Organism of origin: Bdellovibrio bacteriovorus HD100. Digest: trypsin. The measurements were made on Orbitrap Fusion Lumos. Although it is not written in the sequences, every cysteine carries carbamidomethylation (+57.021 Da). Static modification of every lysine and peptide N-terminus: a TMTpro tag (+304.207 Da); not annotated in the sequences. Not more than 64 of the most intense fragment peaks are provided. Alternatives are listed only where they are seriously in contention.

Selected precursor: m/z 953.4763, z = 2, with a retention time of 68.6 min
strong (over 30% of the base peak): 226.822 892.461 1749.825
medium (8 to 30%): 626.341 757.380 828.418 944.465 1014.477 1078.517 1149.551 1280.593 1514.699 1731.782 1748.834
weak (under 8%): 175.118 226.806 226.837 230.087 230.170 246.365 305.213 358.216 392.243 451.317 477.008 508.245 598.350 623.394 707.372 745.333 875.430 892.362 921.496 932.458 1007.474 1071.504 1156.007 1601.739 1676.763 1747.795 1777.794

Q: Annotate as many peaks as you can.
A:
175.118: y1 +R
707.372: y6
892.461: y8 +GQ
1007.474: y9 +D
1078.517: y10 +A
1149.551: y11 +A
1280.593: y12 +M
1514.699: y14 +SF
392.243: b1 +S
626.341: b3 +SF
757.380: b4 +M
828.418: b5 +A
1014.477: b7 +AD
1071.504: b8 +G
875.430: y8-NH3
598.350: a3
944.465: precursor-H2O++
305.213: tag ion

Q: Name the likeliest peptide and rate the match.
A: SSFMAADGQGLTFNR, confident

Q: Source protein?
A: Chromosome partition protein Smc (smc, Q6MNS9), residues 588 to 602.

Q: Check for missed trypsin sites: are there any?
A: Count: 0.

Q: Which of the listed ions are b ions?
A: b1, b3, b4, b5, b7 and b8.

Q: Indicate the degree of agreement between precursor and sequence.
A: theoretical_mz=953.4760; error=+0.3 ppm.